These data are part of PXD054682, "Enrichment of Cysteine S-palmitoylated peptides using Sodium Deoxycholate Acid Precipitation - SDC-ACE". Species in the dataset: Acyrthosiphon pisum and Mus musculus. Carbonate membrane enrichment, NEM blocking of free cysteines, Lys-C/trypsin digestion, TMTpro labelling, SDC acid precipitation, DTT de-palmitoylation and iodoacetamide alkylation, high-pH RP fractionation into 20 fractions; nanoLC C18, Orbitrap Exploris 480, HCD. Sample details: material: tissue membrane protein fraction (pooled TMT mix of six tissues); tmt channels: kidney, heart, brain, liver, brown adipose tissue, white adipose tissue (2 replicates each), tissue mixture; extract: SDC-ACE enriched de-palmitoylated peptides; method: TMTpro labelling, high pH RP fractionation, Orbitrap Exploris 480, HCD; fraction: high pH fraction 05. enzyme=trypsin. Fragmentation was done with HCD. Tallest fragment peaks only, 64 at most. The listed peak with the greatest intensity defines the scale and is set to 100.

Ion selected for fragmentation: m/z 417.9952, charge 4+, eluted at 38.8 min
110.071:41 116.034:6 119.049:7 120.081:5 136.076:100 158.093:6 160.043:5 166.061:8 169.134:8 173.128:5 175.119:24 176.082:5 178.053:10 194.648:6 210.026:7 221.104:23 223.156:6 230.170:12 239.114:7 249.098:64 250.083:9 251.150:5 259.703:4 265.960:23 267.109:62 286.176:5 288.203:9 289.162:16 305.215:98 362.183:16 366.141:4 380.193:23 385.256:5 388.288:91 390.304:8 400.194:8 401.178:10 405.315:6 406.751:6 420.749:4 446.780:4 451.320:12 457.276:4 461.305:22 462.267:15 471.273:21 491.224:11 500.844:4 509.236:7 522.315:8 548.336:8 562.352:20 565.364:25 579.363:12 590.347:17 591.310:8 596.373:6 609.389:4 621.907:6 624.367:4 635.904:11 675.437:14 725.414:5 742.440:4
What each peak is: 565.36 = y2 +K(+304.21)N, 267.11 = b2 +EH, 380.19 = b3 +I, 509.24 = b4 +E, 471.27 = b5(2+) +K(+304.21), 116.03 = y1-NH3, 548.34 = y2-NH3, 249.10 = b2-H2O, 362.18 = b3-H2O, 491.22 = b4-H2O, 462.27 = b5-H2O(2+), 239.11 = a2, 675.44 = IEK(+304.21) internal, 725.41 = EK(+304.21)Y internal, 110.07 = imm. H, 136.08 = imm. Y, 305.22 = whole tag
Interpretation: EHIEK(+304.21)YK(+304.21)N (0.99)
Modified residues: a TMTpro tag on K5 and a TMTpro tag on K7; Molecular formula: C63[13C]14H123N15[15N]4O21; Theoretical neutral mass: 1667.9492 Da; Matched intensity: 51%; Measured neutral mass: 1667.952 Da; Stretches of unproven order: E1-H2, K7-N8